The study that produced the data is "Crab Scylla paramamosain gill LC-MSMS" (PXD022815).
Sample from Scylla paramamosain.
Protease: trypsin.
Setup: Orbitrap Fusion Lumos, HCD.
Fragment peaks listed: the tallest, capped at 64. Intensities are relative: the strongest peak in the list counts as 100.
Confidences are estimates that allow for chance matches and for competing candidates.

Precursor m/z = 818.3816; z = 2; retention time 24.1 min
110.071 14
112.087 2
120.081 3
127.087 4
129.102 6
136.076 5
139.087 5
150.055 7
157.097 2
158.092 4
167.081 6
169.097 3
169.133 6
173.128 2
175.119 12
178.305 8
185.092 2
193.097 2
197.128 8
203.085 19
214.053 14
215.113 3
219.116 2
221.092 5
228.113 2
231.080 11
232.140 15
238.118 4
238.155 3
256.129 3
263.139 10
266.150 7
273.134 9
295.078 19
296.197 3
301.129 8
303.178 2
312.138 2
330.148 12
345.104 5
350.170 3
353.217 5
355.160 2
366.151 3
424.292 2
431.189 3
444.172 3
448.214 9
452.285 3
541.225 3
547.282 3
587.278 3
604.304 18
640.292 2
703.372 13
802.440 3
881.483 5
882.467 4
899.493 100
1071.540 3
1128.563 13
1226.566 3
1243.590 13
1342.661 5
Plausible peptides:
  M[+15.9949]M[+15.9949]VNGGDPVVGVSEGR: 0.90
Modifications: oxidation on M1 and oxidation on M2; Elemental formula: C65H110N20O25S2; Theoretical neutral mass: 1634.7392 Da; Error: +5.7 ppm; Bonds covered: 11 of 15; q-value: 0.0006; Measured neutral mass: 1634.749 Da
Fragment assignments:
899.493,y9
295.078,b2
604.304,y6
232.140,y2
703.372,y7
1128.563,y12
330.148,b3-CH4SO
175.119,y1
231.080,b2-CH4SO
448.214,y4
197.128,PV internal
169.133,PV-CO internal
129.102,VG-CO internal
353.217,PVVG internal
881.483,y9-H2O
158.092,y1-NH3
882.467,y9-NH3
296.197,PVV internal
802.440,y8
215.113,y2-NH3
1071.540,y11
587.278,y6-NH3
452.285,PVVGV internal
366.151,a3
547.282,y5
431.189,y4-NH3
157.097,VG internal
112.087,imm. R-NH3